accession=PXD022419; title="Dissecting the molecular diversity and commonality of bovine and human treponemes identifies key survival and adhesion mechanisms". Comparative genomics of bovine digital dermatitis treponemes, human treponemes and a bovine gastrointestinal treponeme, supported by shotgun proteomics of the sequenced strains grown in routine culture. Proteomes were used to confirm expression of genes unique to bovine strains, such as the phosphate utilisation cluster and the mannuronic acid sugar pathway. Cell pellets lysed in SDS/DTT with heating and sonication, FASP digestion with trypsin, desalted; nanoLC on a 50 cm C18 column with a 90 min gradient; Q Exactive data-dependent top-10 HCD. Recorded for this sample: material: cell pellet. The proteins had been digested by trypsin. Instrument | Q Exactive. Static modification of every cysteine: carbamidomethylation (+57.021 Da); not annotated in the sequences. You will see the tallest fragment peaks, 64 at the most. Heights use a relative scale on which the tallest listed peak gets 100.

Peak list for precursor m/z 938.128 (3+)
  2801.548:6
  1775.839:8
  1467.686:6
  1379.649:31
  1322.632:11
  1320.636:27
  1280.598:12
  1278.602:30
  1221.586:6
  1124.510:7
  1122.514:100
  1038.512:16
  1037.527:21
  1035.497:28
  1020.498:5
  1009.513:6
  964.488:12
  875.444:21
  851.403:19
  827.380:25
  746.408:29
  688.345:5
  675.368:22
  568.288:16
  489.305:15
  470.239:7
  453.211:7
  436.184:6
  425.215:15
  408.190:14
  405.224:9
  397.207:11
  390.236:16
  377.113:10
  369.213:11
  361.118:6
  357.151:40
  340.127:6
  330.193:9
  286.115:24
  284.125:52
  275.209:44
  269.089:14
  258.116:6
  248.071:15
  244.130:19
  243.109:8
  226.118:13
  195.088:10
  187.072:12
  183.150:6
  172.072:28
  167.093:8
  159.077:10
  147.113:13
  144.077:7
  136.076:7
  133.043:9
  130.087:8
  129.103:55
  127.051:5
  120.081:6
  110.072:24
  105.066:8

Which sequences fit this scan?
NGNALYGHPLPADITGVSCEAGEVDKK
Probability: 0.99

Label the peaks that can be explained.
immonium H 110.072, y1-H2O 129.103, y1-NH3 130.087, immonium C(cam) 133.043, immonium Y 136.076, a2 144.077, y1 147.113, int TG 159.077, int GH-CO 167.093, b2 172.072, int AD 187.072, int GH 195.088, int GNA 243.109, int DK 244.130, int SC 248.071, b3-NH3 269.089, y2 275.209, int PAD 284.125, b3 286.115, b4-NH3 340.127, b4 357.151, int CEA 361.118, int SCE 377.113, y3 390.236, int LPAD 397.207, int GHPL 405.224, b5-NH3 453.211, b5 470.239, y4 489.305, y6 675.368, y7 746.408, b8 827.380, y8 875.444, b10-NH3 1020.498, b10 1037.527, y10 1122.514, y11 1221.586, y12 1278.602, b13 1320.636, y13 1379.649, y17 1775.839

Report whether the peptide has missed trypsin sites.
n = 1; after K26.

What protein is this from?
Knotted carbamoyltransferase YgeW (ygeW, A0A0B7GWW4, Treponema phagedenis), residues 321 to 347.

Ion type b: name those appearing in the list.
b2, b3, b4, b5, b8, b10 and b13.

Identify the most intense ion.
The ion y10 accounts for m/z 1122.514: the last 10 residues (SCEAGEVDKK), charge 1+.